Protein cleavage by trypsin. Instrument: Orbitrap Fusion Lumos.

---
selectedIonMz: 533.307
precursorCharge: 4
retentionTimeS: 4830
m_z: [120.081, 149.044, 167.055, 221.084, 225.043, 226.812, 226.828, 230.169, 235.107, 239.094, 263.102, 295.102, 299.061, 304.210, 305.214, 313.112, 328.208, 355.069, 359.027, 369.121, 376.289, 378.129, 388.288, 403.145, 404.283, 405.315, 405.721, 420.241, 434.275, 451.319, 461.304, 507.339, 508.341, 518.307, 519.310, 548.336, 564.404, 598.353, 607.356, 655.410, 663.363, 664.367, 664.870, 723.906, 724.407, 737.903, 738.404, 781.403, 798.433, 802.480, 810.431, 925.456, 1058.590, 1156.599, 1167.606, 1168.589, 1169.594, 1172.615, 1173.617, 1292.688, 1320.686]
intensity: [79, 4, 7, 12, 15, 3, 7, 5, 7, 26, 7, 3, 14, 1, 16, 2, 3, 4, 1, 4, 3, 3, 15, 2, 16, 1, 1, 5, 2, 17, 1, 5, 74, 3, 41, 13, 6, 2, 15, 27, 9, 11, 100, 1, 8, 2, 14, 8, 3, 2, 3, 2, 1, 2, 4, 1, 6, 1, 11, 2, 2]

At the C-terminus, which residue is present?
The residue is lysine (K).

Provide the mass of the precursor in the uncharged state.
(m/z − 1.00728) × 4 = 2129.199 Da.

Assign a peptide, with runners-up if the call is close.
(tmtpro)-VDFDK(tmtpro)DFFGK(tmtpro)
Confidence: almost certain, 99%

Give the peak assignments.
m/z 451.319: y1
m/z 508.341: y2
m/z 655.410: y3
m/z 328.208: y3++
m/z 802.480: y4
m/z 404.283: b1
m/z 519.310: b2
m/z 781.403: b4
m/z 607.356: b5++
m/z 664.870: b6++
m/z 738.404: b7++
m/z 724.407: y7-NH3++
m/z 598.353: b5-H2O++
m/z 376.289: a1
m/z 235.107: int. DF-CO
m/z 263.102: int. DF
m/z 378.129: int. DFD
m/z 548.336: int. DK(tmtpro)
m/z 663.363: int. DK(tmtpro)D
m/z 810.431: int. DFDK(tmtpro)
m/z 120.081: Imm-F
m/z 305.214: cleaved tag

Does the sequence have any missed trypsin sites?
1 in total, after K5.